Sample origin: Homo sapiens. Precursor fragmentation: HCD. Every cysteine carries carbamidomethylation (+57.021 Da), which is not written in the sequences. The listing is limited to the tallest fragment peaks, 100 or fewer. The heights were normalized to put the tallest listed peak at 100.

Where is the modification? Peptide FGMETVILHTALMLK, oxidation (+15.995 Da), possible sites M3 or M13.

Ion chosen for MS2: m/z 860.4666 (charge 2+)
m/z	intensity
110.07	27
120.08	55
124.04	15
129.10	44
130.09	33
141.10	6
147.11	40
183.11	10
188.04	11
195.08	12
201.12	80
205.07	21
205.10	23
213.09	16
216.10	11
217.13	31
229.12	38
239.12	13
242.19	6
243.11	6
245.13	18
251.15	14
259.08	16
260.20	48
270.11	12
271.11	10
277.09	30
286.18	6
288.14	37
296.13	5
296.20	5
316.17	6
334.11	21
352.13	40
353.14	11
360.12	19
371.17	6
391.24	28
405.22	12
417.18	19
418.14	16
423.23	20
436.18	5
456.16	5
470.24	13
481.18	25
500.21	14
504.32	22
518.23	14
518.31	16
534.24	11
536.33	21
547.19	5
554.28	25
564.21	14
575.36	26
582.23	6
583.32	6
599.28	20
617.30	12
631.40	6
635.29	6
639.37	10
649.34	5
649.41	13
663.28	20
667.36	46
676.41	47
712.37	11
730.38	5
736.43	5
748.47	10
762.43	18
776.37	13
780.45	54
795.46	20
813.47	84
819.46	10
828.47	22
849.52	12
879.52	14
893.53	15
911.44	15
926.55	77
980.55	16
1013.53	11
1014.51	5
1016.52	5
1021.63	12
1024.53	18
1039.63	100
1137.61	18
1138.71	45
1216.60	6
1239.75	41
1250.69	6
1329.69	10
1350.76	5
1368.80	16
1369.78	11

The peptide is FGM[Oxidation]ETVILHTALMLK, with the modification on M3. Checked against y7 at 813.47, y8 at 926.55 and y9 at 1039.63: M3 fits, no fit for M13.

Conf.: high
Matched peaks:
immonium H: 110.07
immonium F: 120.08
y1-H2O: 129.10
y1-NH3: 130.09
y1: 147.11
internal TV-H2O: 183.11
internal TV: 201.12
internal GM[Oxidation]: 205.07
b2: 205.10
internal HT: 239.12
y2-H2O: 242.19
internal LM: 245.13
internal LH: 251.15
internal M[Oxidation]E-H2O: 259.08
y2: 260.20
internal M[Oxidation]E: 277.09
internal TAL: 286.18
b3-CH4SO: 288.14
internal ALM: 316.17
internal GM[Oxidation]E: 334.11
b3: 352.13
y3: 391.24
internal LHTA: 423.23
b4: 481.18
y4: 504.32
b5-CH4SO: 518.23
b5-H2O: 564.21
y5: 575.36
b5: 582.23
b6-CH4SO: 617.30
b6-H2O: 663.28
y6: 676.41
b7-CH4SO: 730.38
b7-H2O: 776.37
y7-H2O: 795.46
y7: 813.47
p-CH4SO++: 828.47
y8: 926.55
y9-H2O: 1021.63
y9: 1039.63
y10: 1138.71
b11: 1216.60
y11: 1239.75
b12: 1329.69
y12: 1368.80